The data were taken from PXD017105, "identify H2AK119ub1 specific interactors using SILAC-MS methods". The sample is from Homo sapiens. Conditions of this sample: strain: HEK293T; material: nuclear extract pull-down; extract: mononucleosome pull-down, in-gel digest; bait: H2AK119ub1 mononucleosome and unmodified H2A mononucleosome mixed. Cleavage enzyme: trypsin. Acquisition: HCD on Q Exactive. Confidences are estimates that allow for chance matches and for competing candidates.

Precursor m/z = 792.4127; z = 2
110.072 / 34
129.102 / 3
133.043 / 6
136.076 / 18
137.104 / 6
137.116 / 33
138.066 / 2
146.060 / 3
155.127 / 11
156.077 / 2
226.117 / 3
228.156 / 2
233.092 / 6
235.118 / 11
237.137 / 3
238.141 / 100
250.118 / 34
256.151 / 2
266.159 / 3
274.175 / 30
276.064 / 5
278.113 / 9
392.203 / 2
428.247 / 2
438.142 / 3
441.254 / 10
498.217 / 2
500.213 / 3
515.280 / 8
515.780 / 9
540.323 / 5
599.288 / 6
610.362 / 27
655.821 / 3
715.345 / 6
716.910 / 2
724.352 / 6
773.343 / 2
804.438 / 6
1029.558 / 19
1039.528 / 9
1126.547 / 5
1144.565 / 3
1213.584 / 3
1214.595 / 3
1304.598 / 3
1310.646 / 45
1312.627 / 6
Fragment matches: Imm-H (110.07); Imm-C(cam) (133.04); y1-H2O+ (137.12); y1+ (155.13); y2-NH3+ (266.16); b2+ (274.18); y4+ (441.25); int(PSSPE) (498.22); int(PEC(+57.02)L) (500.21); y5+ (540.32); y12++ (655.82); b13++ (715.35); y13++ (724.35); y9+ (1039.53); y10+ (1126.55); y11+ (1213.58); y11+ 13C (1214.60); y12+ (1310.65)
Assignment: K(+8.01)HPSSPEC(+57.02)LVSAQK(+8.01) [almost certain, 99%]
PTMs: a heavy SILAC label on K1, carbamidomethylation on C8 and a heavy SILAC label on K14
Chemical formula: C54[13C]12H110N16[15N]4O22S
Theoretical neutral mass: 1582.8108 Da
Error: +0.0 ppm
Explained intensity: 41%
Bonds covered: 8 of 13
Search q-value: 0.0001
From protein: Nuclear mitotic apparatus protein 1 (NUMA1, Q14980)
Measured neutral mass: 1582.811 Da
Order not shown by the fragments: P6-L9, S11-Q13